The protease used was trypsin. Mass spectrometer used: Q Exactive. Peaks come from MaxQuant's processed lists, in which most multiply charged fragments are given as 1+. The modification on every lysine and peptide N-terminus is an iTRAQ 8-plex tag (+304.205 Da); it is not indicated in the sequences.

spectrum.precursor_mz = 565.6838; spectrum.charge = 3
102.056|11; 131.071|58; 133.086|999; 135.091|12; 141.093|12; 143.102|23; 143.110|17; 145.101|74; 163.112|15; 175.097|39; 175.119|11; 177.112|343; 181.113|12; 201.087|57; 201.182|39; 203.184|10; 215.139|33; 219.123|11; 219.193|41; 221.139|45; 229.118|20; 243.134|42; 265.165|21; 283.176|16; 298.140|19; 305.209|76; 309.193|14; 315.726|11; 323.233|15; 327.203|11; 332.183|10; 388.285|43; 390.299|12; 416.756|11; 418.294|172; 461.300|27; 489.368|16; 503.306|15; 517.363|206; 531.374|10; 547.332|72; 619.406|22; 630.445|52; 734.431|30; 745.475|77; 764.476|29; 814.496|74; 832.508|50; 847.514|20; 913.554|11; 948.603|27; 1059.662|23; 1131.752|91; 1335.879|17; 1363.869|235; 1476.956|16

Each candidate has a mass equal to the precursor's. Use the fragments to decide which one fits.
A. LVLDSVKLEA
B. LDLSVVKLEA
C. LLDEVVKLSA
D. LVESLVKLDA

Selected: A, LVLDSVKLEA. Matching the b and y ions to the spectrum gives 9 for A, 6 for B, 2 for C and 2 for D.

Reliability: high, 99%
Fragment assignments: 102.056 -> Imm-E, 201.087 -> y2-H2O, 305.209 -> cleaved tag, 332.183 -> y3, 390.299 -> a1, 418.294 -> b1, 489.368 -> a2, 517.363 -> b2, 619.406 -> SVK internal, 630.445 -> b3, 734.431 -> DSVK internal, 745.475 -> b4, 764.476 -> y4, 814.496 -> b5-H2O, 832.508 -> b5, 913.554 -> b6-H2O, 1335.879 -> a7, 1363.869 -> b7, 1476.956 -> b8